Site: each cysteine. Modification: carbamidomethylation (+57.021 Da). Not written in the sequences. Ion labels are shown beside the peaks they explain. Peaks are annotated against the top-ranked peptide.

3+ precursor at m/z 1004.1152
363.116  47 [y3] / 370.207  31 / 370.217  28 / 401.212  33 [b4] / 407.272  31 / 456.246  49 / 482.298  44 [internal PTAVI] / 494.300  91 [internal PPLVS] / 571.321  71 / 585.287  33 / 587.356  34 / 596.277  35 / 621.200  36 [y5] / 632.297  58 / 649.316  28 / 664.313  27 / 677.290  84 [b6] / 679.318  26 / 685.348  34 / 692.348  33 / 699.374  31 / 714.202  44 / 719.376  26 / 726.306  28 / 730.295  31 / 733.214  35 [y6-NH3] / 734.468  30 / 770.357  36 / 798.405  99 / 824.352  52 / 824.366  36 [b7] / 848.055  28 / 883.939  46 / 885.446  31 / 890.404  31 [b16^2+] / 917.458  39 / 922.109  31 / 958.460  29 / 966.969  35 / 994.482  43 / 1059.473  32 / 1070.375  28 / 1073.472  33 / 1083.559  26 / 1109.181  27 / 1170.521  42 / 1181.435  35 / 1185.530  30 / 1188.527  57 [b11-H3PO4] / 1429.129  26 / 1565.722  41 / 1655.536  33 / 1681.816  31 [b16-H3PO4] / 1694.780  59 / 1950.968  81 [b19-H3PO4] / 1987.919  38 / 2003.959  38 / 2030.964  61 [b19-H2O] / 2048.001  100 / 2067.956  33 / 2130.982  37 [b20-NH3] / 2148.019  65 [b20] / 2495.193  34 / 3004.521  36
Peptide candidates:
#1 SKNAEM[+15.9949]FPSPT[+79.9663]PPLVSPTAVIEEENDD (confidence 55%)
#2 SKNAEM[+15.9949]FPS[+79.9663]PTPPLVSPTAVIEEENDD (confidence 25%)
#3 SKNAEM[+15.9949]FPSPTPPLVS[+79.9663]PTAVIEEENDD (confidence 5%)
Same sequence; the site is what is uncertain.
Species: Saccharomyces cerevisiae; Observed mass: 3009.324 Da

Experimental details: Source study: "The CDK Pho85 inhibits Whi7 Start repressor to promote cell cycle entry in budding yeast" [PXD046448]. Taxonomy: Saccharomyces cerevisiae. Sample conditions: genotype: wild type; method: TiO2 phospho enrichment, timsTOF Flex ddaPASEF. The protease used was trypsin.